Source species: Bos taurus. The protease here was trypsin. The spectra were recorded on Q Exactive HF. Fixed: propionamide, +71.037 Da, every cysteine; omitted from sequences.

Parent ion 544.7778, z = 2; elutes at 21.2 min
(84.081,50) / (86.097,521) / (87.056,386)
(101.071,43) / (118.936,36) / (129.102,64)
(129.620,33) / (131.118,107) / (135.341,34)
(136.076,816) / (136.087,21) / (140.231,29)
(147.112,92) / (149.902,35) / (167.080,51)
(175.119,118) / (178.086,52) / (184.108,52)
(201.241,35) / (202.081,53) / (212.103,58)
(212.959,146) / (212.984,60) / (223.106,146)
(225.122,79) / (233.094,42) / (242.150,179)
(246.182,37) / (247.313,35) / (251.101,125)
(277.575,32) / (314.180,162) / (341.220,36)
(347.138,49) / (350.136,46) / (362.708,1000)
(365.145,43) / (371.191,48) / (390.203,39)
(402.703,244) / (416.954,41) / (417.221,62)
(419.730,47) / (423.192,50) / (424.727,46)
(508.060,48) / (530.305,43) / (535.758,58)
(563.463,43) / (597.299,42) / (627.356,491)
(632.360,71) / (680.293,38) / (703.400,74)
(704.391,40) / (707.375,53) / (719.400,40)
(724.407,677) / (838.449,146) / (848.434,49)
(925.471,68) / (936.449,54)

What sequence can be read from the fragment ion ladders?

Precursor: m/z 544.7778; charge: 2+; neutral mass: 1087.541 Da.

y series, C-terminal residue first, counted from water plus a proton (19.018):
y1 175.119: +156.101 = R
y 417.221: +242.102 = a gap consistent with N + Q
y 530.305: +113.084 = L/I
y 627.356: +97.051 = P
y 724.407: +97.051 = P
y 838.449: +114.042 = N
y 925.471: +87.022 = S
Spacing between the final y ion and MH+: 163.08 = Y

b ions: N-terminus first, starting mass one proton (1.007):
b2 251.101: +250.094 = a gap consistent with S + Y
b3 365.145: +114.044 = N

Result: YSNPPL[242.102 Da]R, incomplete where a mass is shown. I and L are not distinguished.

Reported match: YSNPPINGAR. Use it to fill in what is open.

NGA accounts for the 242.102 gap (calc. 242.102).
Total: 1087.541 Da calculated, 1087.541 Da from the precursor.

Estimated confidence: 0.99
Marked peaks: 362.708 is y7++, 136.076 is immonium Y, 724.407 is y7+, 86.097 is immonium L/I, 627.356 is y6+, 87.056 is immonium N, 314.180 is y6++, 223.106 is a2+, 838.449 is y8+, 251.101 is b2+, 175.119 is y1+, 925.471 is y9+, 417.221 is y4+, 212.103 is internal-NP, 202.081 is internal-SN, 707.375 is y7-NH3+, 184.108 is internal-NP-CO, 347.138 is b3-H2O+, 419.730 is y8++, 530.305 is y5+, 365.145 is b3+, 233.094 is b2-H2O+